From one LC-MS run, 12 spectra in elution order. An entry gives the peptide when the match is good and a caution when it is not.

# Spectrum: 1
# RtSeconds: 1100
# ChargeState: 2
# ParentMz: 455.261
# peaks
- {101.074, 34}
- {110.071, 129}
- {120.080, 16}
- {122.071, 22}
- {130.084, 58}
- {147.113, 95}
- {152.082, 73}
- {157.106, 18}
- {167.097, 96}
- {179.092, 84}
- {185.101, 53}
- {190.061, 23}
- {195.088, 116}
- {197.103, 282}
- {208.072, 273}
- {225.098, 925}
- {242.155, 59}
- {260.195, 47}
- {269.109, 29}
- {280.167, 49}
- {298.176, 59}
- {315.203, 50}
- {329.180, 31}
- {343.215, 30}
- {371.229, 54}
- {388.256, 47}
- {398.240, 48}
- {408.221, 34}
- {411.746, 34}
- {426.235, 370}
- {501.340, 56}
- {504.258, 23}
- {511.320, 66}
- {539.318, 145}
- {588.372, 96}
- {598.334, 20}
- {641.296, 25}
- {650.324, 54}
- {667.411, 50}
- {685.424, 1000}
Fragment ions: 147.11 [y1], 260.20 [y2], 388.26 [y3], 501.34 [y4], 588.37 [y5], 685.42 [y6], 343.22 [y6++], 411.75 [y7++], 225.10 [b2], 650.32 [b6], 130.08 [y1-NH3], 371.23 [y3-NH3], 667.41 [y6-H2O], 504.26 [b5-H2O], 197.10 [a2], 280.17 [int. PSL-H2O], 298.18 [int. PSL], 329.18 [int. SLQ], 426.24 [int. PSLQ], 539.32 [int. PSLQI], 110.07 [imm H]
Likeliest peptide: SHPSLQIK
Estimated probability: 0.99
Mods: none
Intensity explained: 76%
Cleavage: one end was not made by the enzyme
Order not fixed by the main ion series: none

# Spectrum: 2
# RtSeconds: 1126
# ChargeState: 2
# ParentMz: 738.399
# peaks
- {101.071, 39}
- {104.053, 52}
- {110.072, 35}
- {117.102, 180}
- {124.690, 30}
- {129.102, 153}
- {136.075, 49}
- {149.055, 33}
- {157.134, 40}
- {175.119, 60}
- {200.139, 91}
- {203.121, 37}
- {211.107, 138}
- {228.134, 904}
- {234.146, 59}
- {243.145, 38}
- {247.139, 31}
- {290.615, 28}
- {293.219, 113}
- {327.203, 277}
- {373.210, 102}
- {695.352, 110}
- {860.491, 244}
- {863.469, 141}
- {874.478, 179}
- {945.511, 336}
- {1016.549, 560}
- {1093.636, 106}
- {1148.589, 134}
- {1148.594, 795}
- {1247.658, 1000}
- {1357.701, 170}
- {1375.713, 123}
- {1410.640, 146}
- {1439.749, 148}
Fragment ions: 234.15 [y2], 874.48 [y7], 945.51 [y8], 1016.55 [y9], 228.13 [b2], 327.20 [b3], 129.10 [y1-H2O], 1357.70 [y12-NH3], 211.11 [b2-NH3], 200.14 [a2], 101.07 [imm Q], 104.05 [imm M]
Likeliest peptide: VQVMAANLREQSK via the M+2 peak
Estimated probability: 0.99
Mods: none
Intensity explained: 44%
Order not fixed by the main ion series: V1-Q2, N7-Q11, S12-K13

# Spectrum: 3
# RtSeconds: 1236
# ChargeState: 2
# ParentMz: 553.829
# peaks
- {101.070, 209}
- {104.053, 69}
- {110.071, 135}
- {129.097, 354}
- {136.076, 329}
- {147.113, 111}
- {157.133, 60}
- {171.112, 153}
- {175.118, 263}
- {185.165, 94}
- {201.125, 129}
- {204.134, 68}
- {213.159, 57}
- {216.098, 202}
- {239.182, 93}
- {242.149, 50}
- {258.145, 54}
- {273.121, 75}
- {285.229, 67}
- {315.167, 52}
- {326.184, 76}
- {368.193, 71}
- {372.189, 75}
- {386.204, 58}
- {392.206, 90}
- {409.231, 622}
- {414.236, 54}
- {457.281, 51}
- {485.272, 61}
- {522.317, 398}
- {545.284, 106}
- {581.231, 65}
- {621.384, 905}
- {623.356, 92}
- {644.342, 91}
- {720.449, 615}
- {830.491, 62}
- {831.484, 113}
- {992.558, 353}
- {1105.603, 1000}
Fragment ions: 175.12 [y1], 409.23 [y3], 522.32 [y4], 621.38 [y5], 720.45 [y6], 992.56 [y9], 171.11 [b2], 258.15 [b3], 386.20 [b4], 485.27 [b5], 392.21 [y3-NH3], 831.48 [y7-NH3], 368.19 [b4-H2O], 185.17 [int. VI-CO], 213.16 [int. VI], 216.10 [int. SQ], 273.12 [int. GSQ], 315.17 [int. SQV], 372.19 [int. GSQV], 414.24 [int. SQVV], 101.07 [imm Q], 110.07 [imm H]
Likeliest peptide: IGSQVVIPHR via the M+1 peak
Estimated probability: 0.99
Mods: none
Intensity explained: 62%
Order not fixed by the main ion series: P8-H9

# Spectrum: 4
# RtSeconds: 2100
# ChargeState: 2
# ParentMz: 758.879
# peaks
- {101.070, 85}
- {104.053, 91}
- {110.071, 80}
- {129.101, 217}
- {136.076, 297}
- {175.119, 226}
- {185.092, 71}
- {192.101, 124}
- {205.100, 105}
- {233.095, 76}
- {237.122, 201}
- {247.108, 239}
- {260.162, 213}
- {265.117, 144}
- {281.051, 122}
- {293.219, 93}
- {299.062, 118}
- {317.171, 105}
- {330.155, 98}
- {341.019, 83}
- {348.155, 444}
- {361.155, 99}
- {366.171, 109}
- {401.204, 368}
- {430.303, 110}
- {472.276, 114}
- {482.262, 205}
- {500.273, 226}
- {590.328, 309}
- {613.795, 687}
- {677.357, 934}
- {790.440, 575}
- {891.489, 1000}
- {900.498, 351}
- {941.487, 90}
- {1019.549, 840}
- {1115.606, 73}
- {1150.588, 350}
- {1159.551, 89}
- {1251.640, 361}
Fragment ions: 175.12 [y1], 590.33 [y6], 677.36 [y7], 790.44 [y8], 891.49 [y9], 1019.55 [y10], 1150.59 [y11], 1251.64 [y12], 265.12 [b2], 247.11 [b2-H2O], 348.16 [b3-H2O], 237.12 [a2], 205.10 [int. TM-CO], 233.10 [int. TM], 361.16 [int. TMQ], 101.07 [imm Q], 104.05 [imm M], 136.08 [imm Y]
Likeliest peptide: YTTMQTISGTGSLR via the M+1 peak
Estimated probability: 0.99
Mods: none
Intensity explained: 63%
Order not fixed by the main ion series: Y1-T2, G9-L13

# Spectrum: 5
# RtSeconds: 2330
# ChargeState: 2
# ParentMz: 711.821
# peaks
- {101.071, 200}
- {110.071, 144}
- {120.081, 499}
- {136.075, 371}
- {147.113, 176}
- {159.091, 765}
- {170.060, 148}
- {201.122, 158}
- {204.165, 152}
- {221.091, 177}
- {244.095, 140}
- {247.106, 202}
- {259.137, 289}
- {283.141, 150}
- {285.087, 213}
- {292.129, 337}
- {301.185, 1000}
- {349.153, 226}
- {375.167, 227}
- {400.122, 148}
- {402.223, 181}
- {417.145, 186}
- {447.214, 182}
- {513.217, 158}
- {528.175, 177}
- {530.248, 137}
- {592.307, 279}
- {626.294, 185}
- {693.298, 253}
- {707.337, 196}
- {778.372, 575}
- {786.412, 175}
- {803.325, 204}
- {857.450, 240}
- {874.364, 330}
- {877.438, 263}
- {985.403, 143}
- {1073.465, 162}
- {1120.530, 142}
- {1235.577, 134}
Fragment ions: 147.11 [y1], 301.19 [y3], 592.31 [y6], 707.34 [y7], 778.37 [y8], 877.44 [y9], 1120.53 [y11], 1235.58 [y12], 417.15 [b3], 528.18 [b4-NH3], 244.10 [int. DQ], 292.13 [int. GSF], 101.07 [imm Q], 120.08 [imm F], 159.09 [imm W]
Likeliest peptide: WDDQVADGSFPGK via the M+1 peak
Estimated probability: 0.99
Mods: none
Intensity explained: 51%
Order not fixed by the main ion series: G8-F10, P11-G12

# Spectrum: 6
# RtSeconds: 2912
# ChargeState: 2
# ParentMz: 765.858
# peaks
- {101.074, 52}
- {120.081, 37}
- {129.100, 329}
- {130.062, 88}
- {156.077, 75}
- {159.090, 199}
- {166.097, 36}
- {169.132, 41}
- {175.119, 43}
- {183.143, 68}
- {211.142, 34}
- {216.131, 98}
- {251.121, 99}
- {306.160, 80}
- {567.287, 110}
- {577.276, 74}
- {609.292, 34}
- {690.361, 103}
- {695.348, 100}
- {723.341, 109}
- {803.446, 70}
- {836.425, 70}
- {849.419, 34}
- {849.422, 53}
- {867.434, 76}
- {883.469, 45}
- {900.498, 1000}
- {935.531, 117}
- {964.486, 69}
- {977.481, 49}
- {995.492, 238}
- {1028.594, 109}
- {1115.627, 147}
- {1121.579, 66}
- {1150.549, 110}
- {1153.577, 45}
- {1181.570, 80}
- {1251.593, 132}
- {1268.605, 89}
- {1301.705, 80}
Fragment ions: 175.12 [y1], 609.29 [y5], 723.34 [y6], 836.43 [y7], 964.49 [y8], 1150.55 [y10], 1251.59 [y11], 251.12 [a2], 120.08 [imm F]
Likeliest peptide: MFTGEQINFTEGR via the M+1 peak
Estimated probability: 0.99
Mods: none
Intensity explained: 16%
Order not fixed by the main ion series: M1-F2, G4-E5, F9-G12

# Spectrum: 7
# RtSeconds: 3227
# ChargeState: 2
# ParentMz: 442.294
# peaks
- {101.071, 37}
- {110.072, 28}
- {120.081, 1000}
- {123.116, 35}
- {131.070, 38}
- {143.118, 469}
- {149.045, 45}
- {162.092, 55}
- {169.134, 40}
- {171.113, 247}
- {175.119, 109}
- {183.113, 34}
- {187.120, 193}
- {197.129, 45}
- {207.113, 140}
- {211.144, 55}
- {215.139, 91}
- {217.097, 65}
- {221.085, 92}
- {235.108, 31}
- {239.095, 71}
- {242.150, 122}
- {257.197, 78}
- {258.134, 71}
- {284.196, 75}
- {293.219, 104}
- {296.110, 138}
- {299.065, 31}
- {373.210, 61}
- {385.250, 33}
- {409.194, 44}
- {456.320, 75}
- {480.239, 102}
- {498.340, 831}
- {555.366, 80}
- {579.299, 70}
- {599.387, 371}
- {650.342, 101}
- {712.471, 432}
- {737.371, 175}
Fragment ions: 175.12 [y1], 498.34 [y4], 599.39 [y5], 712.47 [y6], 171.11 [b2], 284.20 [b3], 143.12 [a2], 197.13 [int. LT-H2O], 211.14 [int. PI], 215.14 [int. LT]
Likeliest peptide: GLLTPIIR via the M+1 peak
Estimated probability: 0.95
Mods: none
Intensity explained: 46%
Order not fixed by the main ion series: G1-L2, P5-I7

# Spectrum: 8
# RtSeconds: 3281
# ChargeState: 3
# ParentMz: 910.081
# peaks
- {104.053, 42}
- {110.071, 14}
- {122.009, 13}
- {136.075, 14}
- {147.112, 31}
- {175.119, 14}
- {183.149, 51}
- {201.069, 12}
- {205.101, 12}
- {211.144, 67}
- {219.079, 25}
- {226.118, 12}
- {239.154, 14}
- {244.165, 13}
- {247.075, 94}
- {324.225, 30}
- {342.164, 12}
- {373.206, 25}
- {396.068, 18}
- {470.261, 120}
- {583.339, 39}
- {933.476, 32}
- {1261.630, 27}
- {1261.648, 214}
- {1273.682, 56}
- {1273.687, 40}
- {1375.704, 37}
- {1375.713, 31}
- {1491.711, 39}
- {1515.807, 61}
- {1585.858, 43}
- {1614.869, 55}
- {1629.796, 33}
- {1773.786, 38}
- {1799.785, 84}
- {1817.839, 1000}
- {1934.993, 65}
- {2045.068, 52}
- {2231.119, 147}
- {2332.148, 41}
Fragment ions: 147.11 [y1], 373.21 [y3], 470.26 [y4], 583.34 [y5], 1273.69 [y12], 1515.81 [y14], 1614.87 [y15], 2045.07 [y19], 2231.12 [y21], 2332.15 [y22], 247.08 [b2], 396.07 [b3], 219.08 [a2], 226.12 [int. PAG], 104.05 [imm M]
Likeliest peptide: MDC(mmts)TGEDDSLVLEPRPPAGDLPPEK via the M+1 peak
Estimated probability: 0.90
Mods: methylthio (MMTS) blocking on C3
Intensity explained: 29%
Order not fixed by the main ion series: M1-D2, G5-E6, D7-L10, L12-E13, P14-D20, P23-E24

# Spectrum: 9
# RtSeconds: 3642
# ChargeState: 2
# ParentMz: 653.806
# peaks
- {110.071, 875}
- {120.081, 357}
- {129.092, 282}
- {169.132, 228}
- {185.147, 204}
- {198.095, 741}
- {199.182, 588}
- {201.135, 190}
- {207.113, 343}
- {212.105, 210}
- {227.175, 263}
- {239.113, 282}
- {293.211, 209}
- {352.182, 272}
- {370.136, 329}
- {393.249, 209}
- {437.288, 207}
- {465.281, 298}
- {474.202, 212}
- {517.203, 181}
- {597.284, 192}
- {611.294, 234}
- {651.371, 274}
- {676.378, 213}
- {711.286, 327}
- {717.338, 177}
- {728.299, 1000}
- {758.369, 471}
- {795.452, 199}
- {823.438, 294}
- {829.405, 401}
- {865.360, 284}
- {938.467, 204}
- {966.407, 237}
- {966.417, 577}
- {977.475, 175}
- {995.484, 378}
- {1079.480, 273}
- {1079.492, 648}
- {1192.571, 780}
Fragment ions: 611.29 [y5], 758.37 [y6], 829.41 [y7], 207.11 [a2], 120.08 [imm F]
Likeliest peptide: SFNQAFGFMTR via the M+1 peak
Estimated probability: 0.75

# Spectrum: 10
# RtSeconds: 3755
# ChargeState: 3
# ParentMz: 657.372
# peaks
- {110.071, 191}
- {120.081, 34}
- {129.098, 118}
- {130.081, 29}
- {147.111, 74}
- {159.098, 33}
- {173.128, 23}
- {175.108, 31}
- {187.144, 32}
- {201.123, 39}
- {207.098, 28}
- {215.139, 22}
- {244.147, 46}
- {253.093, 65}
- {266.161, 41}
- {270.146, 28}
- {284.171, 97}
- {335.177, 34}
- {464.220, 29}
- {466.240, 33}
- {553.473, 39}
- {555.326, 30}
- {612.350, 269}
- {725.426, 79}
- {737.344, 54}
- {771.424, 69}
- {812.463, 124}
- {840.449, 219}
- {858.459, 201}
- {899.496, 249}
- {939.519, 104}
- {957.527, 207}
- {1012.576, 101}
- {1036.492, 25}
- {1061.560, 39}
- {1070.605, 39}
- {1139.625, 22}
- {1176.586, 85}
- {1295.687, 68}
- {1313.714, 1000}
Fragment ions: 147.11 [y1], 284.17 [y2], 555.33 [y5], 612.35 [y6], 725.43 [y7], 812.46 [y8], 899.50 [y9], 1012.58 [y10], 771.42 [b7], 858.46 [b8], 957.53 [b9], 1070.61 [b10], 266.16 [y2-H2O], 840.45 [b8-H2O], 939.52 [b9-H2O], 1139.63 [b11-H2O], 173.13 [int. SL-CO], 201.12 [int. SL], 110.07 [imm H]
Likeliest peptide: KVDIDSLSVLSSLGATVHK via the M+1 peak
Estimated probability: 0.99
Mods: none
Intensity explained: 54%
Order not fixed by the main ion series: K1-L7, A15-V17

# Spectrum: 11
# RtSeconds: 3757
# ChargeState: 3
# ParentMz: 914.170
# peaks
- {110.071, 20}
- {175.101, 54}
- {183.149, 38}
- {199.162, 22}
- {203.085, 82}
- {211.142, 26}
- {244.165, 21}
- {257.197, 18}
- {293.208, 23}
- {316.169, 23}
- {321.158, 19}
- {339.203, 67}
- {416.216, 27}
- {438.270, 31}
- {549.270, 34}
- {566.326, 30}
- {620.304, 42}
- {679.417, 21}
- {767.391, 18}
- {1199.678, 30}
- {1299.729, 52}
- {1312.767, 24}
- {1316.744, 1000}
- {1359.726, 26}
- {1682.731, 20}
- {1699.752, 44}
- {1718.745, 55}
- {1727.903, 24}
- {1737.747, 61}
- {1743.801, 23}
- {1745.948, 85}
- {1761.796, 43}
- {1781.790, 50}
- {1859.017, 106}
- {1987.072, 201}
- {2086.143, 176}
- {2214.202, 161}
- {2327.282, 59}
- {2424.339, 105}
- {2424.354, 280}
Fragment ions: 1316.74 [y12], 1859.02 [y17], 1987.07 [y18], 2086.14 [y19], 2214.20 [y20], 2327.28 [y21], 2424.34 [y22], 203.09 [b2], 316.17 [b3], 1299.73 [y12-NH3], 183.15 [int. LP-CO], 211.14 [int. LP], 339.20 [int. PLQ], 438.27 [int. PLQV], 679.42 [int. PLQVQI]
Likeliest peptide: MALPLQVQIQSVDPPRPVAEQGPLR via the M+1 peak
Estimated probability: 0.90
Mods: none
Intensity explained: 66%
Order not fixed by the main ion series: M1-A2, I9-D13, P14-R25

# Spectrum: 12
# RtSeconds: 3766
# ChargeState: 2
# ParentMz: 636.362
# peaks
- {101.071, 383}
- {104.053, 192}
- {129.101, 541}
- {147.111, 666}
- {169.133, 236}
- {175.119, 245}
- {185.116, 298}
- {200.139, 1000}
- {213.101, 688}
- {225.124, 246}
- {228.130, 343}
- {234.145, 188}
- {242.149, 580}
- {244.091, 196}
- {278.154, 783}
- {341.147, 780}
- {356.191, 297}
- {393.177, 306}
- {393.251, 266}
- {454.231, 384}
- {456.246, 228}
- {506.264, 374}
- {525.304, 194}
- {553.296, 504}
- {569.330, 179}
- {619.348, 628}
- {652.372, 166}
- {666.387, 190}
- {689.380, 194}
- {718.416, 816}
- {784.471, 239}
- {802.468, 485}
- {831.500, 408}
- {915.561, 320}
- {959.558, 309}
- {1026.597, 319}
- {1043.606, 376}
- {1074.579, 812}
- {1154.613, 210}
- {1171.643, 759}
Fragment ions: 147.11 [y1], 278.15 [y2], 393.18 [y3], 506.26 [y4], 619.35 [y5], 718.42 [y6], 831.50 [y7], 959.56 [y8], 1074.58 [y9], 1171.64 [y10], 553.30 [b5], 652.37 [b6], 129.10 [y1-H2O], 1154.61 [y10-NH3], 169.13 [a2], 525.30 [a5], 242.15 [int. QL], 244.09 [int. DQ], 341.15 [int. PDQ], 454.23 [int. PDQL], 456.25 [int. DQLV], 101.07 [imm Q], 104.05 [imm M]
Likeliest peptide: VPDQLVILDMK via the M+1 peak
Estimated probability: 0.99
Mods: none
Intensity explained: 64%
Order not fixed by the main ion series: none

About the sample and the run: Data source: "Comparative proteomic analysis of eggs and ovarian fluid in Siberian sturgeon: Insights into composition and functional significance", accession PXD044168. Organism of origin: Acipenser baerii. The protein sample was treated with trypsin for digestion. The instrument was Orbitrap Exploris 480.